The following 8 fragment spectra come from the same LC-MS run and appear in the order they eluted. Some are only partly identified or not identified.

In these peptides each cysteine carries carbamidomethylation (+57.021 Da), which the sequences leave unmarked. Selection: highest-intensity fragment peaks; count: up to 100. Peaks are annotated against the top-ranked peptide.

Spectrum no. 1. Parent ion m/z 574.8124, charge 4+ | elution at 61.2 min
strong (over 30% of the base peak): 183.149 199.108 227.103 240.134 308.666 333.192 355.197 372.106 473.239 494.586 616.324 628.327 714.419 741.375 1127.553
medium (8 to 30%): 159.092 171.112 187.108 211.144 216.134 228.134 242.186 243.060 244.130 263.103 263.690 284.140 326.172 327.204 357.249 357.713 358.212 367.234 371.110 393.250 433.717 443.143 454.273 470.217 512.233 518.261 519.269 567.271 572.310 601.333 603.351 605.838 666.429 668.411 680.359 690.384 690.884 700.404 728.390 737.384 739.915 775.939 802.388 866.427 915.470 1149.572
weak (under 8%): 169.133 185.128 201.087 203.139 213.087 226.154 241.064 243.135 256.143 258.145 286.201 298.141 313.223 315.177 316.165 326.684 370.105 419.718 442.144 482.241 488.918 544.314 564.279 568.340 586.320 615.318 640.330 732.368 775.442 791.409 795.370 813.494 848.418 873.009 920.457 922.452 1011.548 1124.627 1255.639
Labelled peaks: 473.239 internal-PIFD | 741.375 y12²⁺ | 616.324 y4 | 1127.553 y9 | 714.419 b6 | 355.197 internal-PEK | 333.192 y2 | 308.666 y4²⁺ | 494.586 y12³⁺ | 628.327 y10²⁺ | 159.092 imm. W | 690.884 b12²⁺ 13C | 775.939 b14²⁺ 13C | 802.388 y6 | 572.310 internal-PIFDV | 242.186 b2 | 358.212 internal-PIF | 915.470 y7 | 357.713 b6²⁺ | 519.269 y3 | 690.384 b12²⁺ | 470.217 internal-PWW | 680.359 internal-PEKPDL | 326.172 internal-VPE | 512.233 internal-PDLGE | 775.442 b14²⁺ | 813.494 b7 | 564.279 y9²⁺ | 848.418 y14²⁺ | 1255.639 y10 | 316.165 y2-NH3 | 732.368 y12-H2O²⁺
Best candidate: IKPIFDVPEKPDLGEPWWK as its M+2 isotope - 0.99
Modified residues: none

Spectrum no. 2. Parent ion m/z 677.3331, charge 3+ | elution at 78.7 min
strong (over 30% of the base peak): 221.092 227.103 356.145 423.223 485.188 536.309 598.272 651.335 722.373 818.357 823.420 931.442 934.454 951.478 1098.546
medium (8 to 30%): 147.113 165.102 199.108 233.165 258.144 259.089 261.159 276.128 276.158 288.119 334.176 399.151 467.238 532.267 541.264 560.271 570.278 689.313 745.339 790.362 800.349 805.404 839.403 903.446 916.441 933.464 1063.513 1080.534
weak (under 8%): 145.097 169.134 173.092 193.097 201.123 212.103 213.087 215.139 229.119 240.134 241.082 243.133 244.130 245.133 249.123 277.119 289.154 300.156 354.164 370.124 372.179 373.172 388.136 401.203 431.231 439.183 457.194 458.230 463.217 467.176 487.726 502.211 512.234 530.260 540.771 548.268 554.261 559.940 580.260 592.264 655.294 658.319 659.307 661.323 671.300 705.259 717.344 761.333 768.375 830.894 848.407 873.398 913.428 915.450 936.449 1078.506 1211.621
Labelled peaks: 823.420 y7 | 485.188 internal-PEEE | 722.373 y6 | 221.092 b2 | 818.357 b7 | 356.145 internal-PEE | 934.454 y8-NH3 | 423.223 y3 | 227.103 internal-PE | 651.335 y5 | 598.272 internal-PEEEI | 931.442 b8 | 1098.546 y9 | 951.478 y8 | 536.309 y4 | 467.238 y8-H2O²⁺ | 1080.534 y9-H2O | 933.464 y16²⁺ | 790.362 a7 | 903.446 a8 | 147.113 y1 | 334.176 b3 | 199.108 internal-PE-CO | 258.144 y2-H2O | 689.313 b6 | 276.158 y2 | 288.119 internal-TAD | 560.271 b5 | 745.339 internal-PEEEIF | 541.264 y9-NH3²⁺ | 839.403 y14-H2O²⁺ | 800.349 b7-H2O | 805.404 y7-H2O | 233.165 internal-IF-CO | 261.159 internal-IF | 401.203 internal-TADL | 193.097 a2 | 372.179 internal-EEI | 540.771 y9-H2O²⁺ | 661.323 a6 | 913.428 b8-H2O | 300.156 internal-ADL | 1078.506 b9 | 173.092 internal-TA | 277.119 internal-FE | 243.133 internal-EI | 215.139 internal-EI-CO | 145.097 internal-TA-CO | 848.407 y14²⁺ | 388.136 internal-EEE | 671.300 b6-H2O | 431.231 b4 | 229.119 internal-DL | 1211.621 y10 | 370.124 internal-EEE-H2O | 201.123 internal-DL-CO | 249.123 internal-FE-CO | 354.164 internal-EEI-H2O
Best candidate: YGLPEEEIFQTADLFEK as its M+1 isotope - 0.99
Modified residues: none

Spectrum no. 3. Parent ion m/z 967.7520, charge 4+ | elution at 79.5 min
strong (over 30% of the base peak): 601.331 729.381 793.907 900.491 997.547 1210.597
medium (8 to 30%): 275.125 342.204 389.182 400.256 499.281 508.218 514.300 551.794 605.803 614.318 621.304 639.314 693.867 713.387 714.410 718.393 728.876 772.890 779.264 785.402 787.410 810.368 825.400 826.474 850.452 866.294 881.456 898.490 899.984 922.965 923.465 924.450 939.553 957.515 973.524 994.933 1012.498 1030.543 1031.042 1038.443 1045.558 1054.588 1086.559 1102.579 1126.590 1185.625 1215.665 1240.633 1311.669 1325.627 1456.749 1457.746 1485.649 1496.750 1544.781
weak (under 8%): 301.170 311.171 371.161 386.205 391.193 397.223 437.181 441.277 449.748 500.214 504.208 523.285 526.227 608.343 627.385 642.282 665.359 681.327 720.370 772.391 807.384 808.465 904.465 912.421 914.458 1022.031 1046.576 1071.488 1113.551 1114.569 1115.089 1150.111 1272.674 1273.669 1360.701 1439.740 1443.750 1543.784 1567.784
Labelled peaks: 601.331 y5 | 997.547 y8 | 793.907 b15²⁺ | 729.381 b14²⁺ | 900.491 y7 | 898.490 b8 | 787.410 y6 | 1031.042 b19²⁺ 13C | 881.456 b8-NH3 | 1240.633 y10 | 850.452 b16²⁺ | 785.402 b7 | 899.984 b17²⁺ | 551.794 b10²⁺ | 342.204 internal-EIV | 1030.543 b19²⁺ | 1311.669 y11 | 499.281 y8²⁺ | 693.867 b13²⁺ | 1496.750 y14 | 275.125 b2 | 1045.558 b9 | 1215.665 b11 | 1126.590 y9 | 1102.579 b10 | 1185.625 b23²⁺ | 973.524 b18²⁺ | 1439.740 y13 | 1022.031 b19-NH3²⁺ | 665.359 b12²⁺ | 391.193 y3 | 449.748 b8²⁺ | 1567.784 y15 | 608.343 b11²⁺ | 720.370 y13²⁺ | 301.170 y5²⁺ | 397.223 internal-PLW | 523.285 b9²⁺ | 311.171 internal-PVN | 1150.111 b22²⁺
Best candidate: HHPVNSLIFGLNGAEIVFNPAAAGGAANEPLWPIESR as its M+2 isotope - 0.99
Modified residues: none

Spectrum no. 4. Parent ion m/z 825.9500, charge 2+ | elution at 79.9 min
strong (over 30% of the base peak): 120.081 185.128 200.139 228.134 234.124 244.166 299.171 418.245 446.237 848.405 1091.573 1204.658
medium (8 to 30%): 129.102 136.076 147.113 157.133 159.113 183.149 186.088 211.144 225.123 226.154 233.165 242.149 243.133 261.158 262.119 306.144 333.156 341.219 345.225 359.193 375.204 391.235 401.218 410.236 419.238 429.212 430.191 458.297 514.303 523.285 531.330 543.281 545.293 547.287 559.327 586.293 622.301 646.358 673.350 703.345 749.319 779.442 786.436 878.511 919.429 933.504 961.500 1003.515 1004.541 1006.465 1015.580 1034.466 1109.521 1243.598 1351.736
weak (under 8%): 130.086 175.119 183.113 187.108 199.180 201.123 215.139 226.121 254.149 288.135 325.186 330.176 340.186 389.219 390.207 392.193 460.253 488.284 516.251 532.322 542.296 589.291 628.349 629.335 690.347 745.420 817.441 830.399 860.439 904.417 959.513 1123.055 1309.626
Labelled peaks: 244.166 y2 | 1091.573 y10 | 299.171 b3 | 446.237 b4 | 418.245 a4 | 120.081 imm. F | 200.139 internal-QV-CO | 185.128 b2 | 234.124 internal-NF-CO | 228.134 internal-QV | 262.119 internal-NF | 933.504 y8 | 333.156 internal-ANF | 1004.541 y9 | 157.133 a2 | 545.293 y5 | 673.350 y6 | 786.436 y7 | 375.204 internal-NFI | 147.113 y1 | 129.102 y1-H2O | 646.358 b6 | 242.149 internal-LQ | 226.154 y2-H2O | 186.088 internal-AN | 261.158 internal-FI | 429.212 b4-NH3 | 531.330 a5 | 341.219 internal-LQV | 359.193 y3 | 233.165 internal-FI-CO | 559.327 b5 | 430.191 internal-QVSD | 306.144 internal-SAF | 1351.736 y12 | 159.113 internal-VS-CO | 389.219 internal-FLQ | 628.349 b6-H2O | 542.296 b5-NH3 | 130.086 y1-NH3 | 488.284 internal-FLQV | 460.253 internal-AFLQ | 288.135 internal-SAF-H2O | 629.335 b6-NH3 | 187.108 internal-VS | 201.123 internal-IS | 183.113 internal-IS-H2O
Best candidate: LANFISAFLQVSDPK as its M+1 isotope - 0.99
Modified residues: none

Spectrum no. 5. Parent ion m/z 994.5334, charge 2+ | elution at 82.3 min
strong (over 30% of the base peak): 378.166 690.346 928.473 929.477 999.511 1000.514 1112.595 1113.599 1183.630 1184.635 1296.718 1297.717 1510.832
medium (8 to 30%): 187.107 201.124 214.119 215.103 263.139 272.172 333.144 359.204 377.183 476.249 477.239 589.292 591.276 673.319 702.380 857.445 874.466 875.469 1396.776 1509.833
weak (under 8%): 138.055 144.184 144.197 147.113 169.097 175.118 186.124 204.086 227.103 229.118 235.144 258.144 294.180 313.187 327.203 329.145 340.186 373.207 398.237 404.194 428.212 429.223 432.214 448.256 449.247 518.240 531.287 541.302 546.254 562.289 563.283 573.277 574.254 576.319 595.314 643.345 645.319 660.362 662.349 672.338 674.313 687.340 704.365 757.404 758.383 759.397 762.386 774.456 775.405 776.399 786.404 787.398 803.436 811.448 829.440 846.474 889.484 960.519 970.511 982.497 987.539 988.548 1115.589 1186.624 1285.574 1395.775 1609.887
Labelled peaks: 928.473 y8 | 929.477 y8 13C | 1297.717 y12 13C | 1000.514 y9 13C | 999.511 y9 | 1184.635 y11 13C | 1113.599 y10 13C | 378.166 b3 | 1112.595 y10 | 1183.630 y11 | 1296.718 y12 | 690.346 b6 | 1510.832 y14 13C | 591.276 b5 | 477.239 b4 | 377.183 internal-YVN | 215.103 b2 | 359.204 y3 | 214.119 internal-VN | 476.249 internal-VYVN | 1396.776 y13 13C | 263.139 internal-VY | 1509.833 y14 | 589.292 y5 | 875.469 b8 13C | 874.466 b8 | 673.319 b6-NH3 | 702.380 y6 | 187.107 a2 | 272.172 y2 | 857.445 b8-NH3 | 574.254 b5-NH3 | 235.144 internal-VY-CO | 313.187 internal-VNV | 803.436 b7 | 327.203 internal-NVL | 398.237 internal-NVLA | 1395.775 y13 | 662.349 a6 | 186.124 internal-VN-CO | 786.404 b7-NH3 | 563.283 a5 | 672.338 b6-H2O | 175.118 y1 | 340.186 internal-PEI | 169.097 internal-AP | 846.474 a8 | 227.103 internal-PE
Best candidate: DVYVNVLALAPEITESPR as its M+2 isotope - 0.99
Modified residues: none

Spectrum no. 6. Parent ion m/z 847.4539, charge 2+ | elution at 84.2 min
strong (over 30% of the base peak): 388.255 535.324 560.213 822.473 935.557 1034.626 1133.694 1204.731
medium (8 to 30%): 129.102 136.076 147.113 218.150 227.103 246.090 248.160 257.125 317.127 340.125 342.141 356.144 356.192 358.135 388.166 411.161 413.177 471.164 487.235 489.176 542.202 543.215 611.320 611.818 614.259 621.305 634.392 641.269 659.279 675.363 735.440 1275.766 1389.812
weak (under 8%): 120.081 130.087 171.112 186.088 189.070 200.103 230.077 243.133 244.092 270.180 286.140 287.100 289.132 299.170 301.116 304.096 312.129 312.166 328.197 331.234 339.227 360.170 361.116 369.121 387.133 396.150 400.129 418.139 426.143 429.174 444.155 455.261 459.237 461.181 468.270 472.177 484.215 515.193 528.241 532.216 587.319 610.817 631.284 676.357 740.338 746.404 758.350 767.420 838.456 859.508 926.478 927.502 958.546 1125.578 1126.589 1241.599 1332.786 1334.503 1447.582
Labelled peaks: 1034.626 y10 | 935.557 y9 | 1133.694 y11 | 822.473 y8 | 560.213 b7 | 1204.731 y12 | 535.324 y5 | 388.255 y4 | 489.176 b6 | 659.279 b8 | 542.202 b7-H2O | 735.440 y7 | 218.150 y2 | 257.125 internal-GGAA | 641.269 b8-H2O | 471.164 b6-H2O | 317.127 internal-MGGA | 634.392 y6 | 147.113 y1 | 129.102 y1-H2O | 246.090 internal-MGG | 1389.812 y15 | 1275.766 y13 | 631.284 a8 | 1332.786 y14 | 331.234 y3 | 418.139 b5 | 758.350 b9 | 186.088 internal-GGA | 361.116 b4 | 532.216 a7 | 400.129 b5-H2O | 130.087 y1-NH3 | 299.170 internal-GAAV | 189.070 internal-MG | 304.096 b3 | 740.338 b9-H2O | 270.180 internal-AVV | 200.103 internal-GAA | 461.181 a6 | 171.112 internal-AV | 120.081 imm. F
Best candidate: GDMGGAAVVLSTVFGLAK as its M+1 isotope - 0.99
Modified residues: none

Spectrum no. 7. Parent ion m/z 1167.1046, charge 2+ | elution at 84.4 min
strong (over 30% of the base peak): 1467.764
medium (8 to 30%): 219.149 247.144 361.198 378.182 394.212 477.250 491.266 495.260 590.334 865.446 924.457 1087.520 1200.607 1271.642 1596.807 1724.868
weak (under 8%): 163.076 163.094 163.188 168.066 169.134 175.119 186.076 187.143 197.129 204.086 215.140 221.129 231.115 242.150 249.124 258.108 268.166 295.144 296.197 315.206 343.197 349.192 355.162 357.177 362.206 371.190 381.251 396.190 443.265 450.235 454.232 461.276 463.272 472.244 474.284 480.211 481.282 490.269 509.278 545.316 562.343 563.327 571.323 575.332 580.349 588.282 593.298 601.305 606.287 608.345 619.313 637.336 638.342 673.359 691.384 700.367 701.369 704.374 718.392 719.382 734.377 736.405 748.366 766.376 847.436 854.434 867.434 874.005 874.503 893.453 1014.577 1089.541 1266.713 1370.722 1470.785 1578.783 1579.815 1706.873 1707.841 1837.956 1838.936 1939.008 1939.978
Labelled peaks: 1467.764 y12 | 1596.807 y13 | 1724.868 y14 | 247.144 b2 | 1087.520 y8 | 924.457 y7 | 1271.642 y10 | 477.250 b4-H2O | 1200.607 y9 | 495.260 b4 | 378.182 internal-FFT-H2O | 590.334 b5-H2O | 361.198 y2 | 219.149 a2 | 865.446 b7 | 394.212 b3 | 1707.841 y14-NH3 | 575.332 y4 | 258.108 internal-QE | 396.190 internal-FFT | 608.345 b5 | 249.124 internal-FT | 242.150 internal-LQ | 1837.956 y15 | 343.197 internal-TLQ | 175.119 y1 | 718.392 b6-H2O | 847.436 b7-H2O | 580.349 a5 | 472.244 internal-TLQE | 704.374 y5 | 509.278 internal-FFTL | 371.190 internal-LQE | 736.405 b6 | 867.434 y6 | 719.382 b6-NH3 | 1370.722 y11 | 215.140 internal-TL | 490.269 internal-FTLQ | 1578.783 y13-H2O | 362.206 internal-FTL | 221.129 internal-FT-CO | 295.144 internal-FF | 268.166 internal-PVA | 454.232 internal-QEPV | 1939.008 y16 | 231.115 internal-FT-H2O | 187.143 internal-TL-CO | 197.129 internal-PV | 169.134 internal-PV-CO | 381.251 internal-PVAL | 474.284 y3 | 355.162 internal-QEP
Best candidate: VFFTLQEPVALYGYETIWR as its M+1 isotope - 0.99
Modified residues: none

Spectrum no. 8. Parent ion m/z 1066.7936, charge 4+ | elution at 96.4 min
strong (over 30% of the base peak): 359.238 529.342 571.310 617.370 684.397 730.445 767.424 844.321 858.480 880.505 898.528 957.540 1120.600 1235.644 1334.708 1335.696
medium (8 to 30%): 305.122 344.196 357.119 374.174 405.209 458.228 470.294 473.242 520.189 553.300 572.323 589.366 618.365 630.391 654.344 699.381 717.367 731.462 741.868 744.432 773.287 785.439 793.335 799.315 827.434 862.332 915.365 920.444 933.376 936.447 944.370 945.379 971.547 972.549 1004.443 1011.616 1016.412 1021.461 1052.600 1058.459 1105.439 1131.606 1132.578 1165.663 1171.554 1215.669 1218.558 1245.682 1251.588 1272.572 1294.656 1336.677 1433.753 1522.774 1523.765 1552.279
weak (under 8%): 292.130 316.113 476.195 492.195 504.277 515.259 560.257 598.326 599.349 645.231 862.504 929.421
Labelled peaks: 858.480 y8 | 1235.644 y11 | 1334.708 y12 | 957.540 y9 | 617.370 b6 | 359.238 y3 | 1120.600 y10 | 730.445 b7 | 529.342 y5 | 744.432 y7 | 1433.753 y13 | 630.391 y6 | 473.242 internal-VEML | 1523.765 b14 13C | 1131.606 b11 | 344.196 internal-PFV | 1132.578 y20²⁺ | 405.209 internal-GSFL | 1522.774 b14 | 589.366 a6 | 374.174 internal-EML | 504.277 b5 | 599.349 b6-H2O | 292.130 internal-GSF
Best candidate: IVGSFLIGTQDLYDFVDNNPFVEMLVVDYVNNTGIIAR as its M+3 isotope - 0.45; or IVGSFLIGTQDLYDFVDN[Deamidated]NPFVEMLVVDYVNNTGIIAR as its M+2 isotope - 0.25; or IVGSFLIGTQDLYDFVDNN[Deamidated]PFVEMLVVDYVNNTGIIAR as its M+2 isotope - 0.15

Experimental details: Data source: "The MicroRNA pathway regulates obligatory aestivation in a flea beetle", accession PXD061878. Sample origin: Psylliodes chrysocephalus. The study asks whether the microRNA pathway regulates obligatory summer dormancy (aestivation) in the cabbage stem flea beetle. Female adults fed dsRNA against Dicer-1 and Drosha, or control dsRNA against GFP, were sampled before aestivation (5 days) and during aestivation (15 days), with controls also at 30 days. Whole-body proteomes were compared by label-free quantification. The proteins had been digested by trypsin. Recorded with HCD fragmentation (instrument: Q Exactive).